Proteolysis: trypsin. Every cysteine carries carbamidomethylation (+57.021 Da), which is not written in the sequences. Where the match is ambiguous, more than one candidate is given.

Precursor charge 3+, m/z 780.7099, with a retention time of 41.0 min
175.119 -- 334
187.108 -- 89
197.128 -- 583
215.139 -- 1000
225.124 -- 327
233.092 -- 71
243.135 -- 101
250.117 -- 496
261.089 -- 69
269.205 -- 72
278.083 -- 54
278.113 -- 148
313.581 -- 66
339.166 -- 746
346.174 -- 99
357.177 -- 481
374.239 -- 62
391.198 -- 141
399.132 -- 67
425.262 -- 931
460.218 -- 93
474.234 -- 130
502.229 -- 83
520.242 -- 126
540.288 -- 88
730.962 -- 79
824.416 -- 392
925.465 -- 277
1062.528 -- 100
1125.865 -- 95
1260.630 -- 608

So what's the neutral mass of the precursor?
The neutral mass is 2339.108 Da, from (m/z − 1.00728) × 3.

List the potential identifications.
EINYLSVCTPTHTHFDHIR
Confidence in the match: 0.99

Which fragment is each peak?
175.119: y1
187.108: internal SV
215.139: a2
225.124: b2-H2O
243.135: b2
250.117: internal NY-CO
278.113: internal NY
339.166: b3-H2O
357.177: b3
391.198: internal INY
425.262: y3
502.229: b4-H2O
520.242: b4
540.288: y4
824.416: y6
925.465: y7
1062.528: y8
1260.630: y10